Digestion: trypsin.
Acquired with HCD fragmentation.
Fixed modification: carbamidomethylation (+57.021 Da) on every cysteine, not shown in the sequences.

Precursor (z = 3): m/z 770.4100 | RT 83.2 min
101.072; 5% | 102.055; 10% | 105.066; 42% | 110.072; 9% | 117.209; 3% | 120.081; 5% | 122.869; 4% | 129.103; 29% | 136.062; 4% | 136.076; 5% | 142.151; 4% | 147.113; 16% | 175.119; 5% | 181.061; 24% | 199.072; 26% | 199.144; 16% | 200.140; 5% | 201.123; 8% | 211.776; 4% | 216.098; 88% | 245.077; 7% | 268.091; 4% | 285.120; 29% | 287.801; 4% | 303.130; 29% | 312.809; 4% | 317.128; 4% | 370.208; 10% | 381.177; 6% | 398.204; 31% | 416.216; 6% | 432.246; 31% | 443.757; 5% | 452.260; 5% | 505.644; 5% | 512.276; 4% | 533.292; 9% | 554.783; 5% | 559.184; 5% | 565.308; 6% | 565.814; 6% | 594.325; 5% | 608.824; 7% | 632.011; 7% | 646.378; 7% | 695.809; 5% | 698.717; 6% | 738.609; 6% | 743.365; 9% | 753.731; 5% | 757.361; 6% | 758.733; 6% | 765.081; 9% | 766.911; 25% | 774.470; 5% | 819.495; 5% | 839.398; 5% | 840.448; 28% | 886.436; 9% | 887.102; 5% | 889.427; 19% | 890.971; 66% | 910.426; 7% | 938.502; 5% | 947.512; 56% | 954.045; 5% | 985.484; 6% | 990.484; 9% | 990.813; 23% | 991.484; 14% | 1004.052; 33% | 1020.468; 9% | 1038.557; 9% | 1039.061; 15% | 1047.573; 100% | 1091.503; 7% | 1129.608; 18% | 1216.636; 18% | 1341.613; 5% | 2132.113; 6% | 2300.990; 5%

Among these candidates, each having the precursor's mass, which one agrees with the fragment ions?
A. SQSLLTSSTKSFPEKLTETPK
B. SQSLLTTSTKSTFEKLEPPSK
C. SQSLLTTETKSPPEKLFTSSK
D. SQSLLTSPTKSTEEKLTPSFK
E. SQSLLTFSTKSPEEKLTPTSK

Candidate E. b and y ions with a match: 9 for A, 10 for B, 10 for C, 10 for D and 20 for E.

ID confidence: 0.99
Annotated peaks:
ion	m/z
y19++	1047.573
b2	216.098
y16++	890.971
y17++	947.512
y18++	1004.052
y4	432.246
b4-H2O	398.204
b3	303.130
b3-H2O	285.120
y1-H2O	129.103
y15++	840.448
b2-NH3	199.072
y14++	766.911
y11	1216.636
y10	1129.608
y1	147.113
y19-NH3++	1039.061
Imm-E	102.055
y5	533.292
b19++	1038.557
int. SL	201.123
y11++	608.824
y6	646.378
y19+++	698.717
b4	416.216
y10++ 13C	565.814
y10++	565.308
y17-H2O++	938.502
y7	774.470
y8++	452.260
Imm-Q	101.072
Imm-F	120.081
b5-NH3	512.276